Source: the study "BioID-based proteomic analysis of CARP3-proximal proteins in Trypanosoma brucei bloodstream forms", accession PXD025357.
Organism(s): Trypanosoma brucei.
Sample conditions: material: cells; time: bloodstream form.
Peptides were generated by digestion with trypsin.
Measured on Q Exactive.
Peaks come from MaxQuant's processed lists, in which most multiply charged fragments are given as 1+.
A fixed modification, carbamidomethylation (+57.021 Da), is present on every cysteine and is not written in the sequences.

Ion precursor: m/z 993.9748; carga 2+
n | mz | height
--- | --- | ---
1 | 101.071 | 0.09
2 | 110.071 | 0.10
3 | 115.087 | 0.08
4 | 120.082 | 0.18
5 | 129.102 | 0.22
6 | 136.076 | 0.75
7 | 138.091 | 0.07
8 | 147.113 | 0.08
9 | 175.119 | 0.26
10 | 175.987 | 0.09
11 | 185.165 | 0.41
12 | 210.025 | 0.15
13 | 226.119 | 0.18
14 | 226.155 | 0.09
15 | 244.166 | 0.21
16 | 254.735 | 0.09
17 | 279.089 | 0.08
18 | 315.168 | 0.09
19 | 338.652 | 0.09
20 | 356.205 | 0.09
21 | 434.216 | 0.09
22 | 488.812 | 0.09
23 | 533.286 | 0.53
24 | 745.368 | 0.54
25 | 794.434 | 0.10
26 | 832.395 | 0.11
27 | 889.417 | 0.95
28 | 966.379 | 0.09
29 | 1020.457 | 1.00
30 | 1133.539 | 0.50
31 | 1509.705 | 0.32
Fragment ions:
101.071,immonium Q
120.082,immonium F
136.076,immonium Y
175.119,y1
226.119,b3-H2O
315.168,b4
434.216,y3
533.286,y4
745.368,y6
832.395,y7
889.417,y8
1020.457,y9
1133.539,y10
1509.705,y13
Sequence: GSVAYTFQIMGSPDVMQR
Confidence in the match: 0.99
Calculated monoisotopic mass: 1985.9339 Da
Bonds covered: 10 of 17
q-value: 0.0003
Protein's organism: Trypanosoma brucei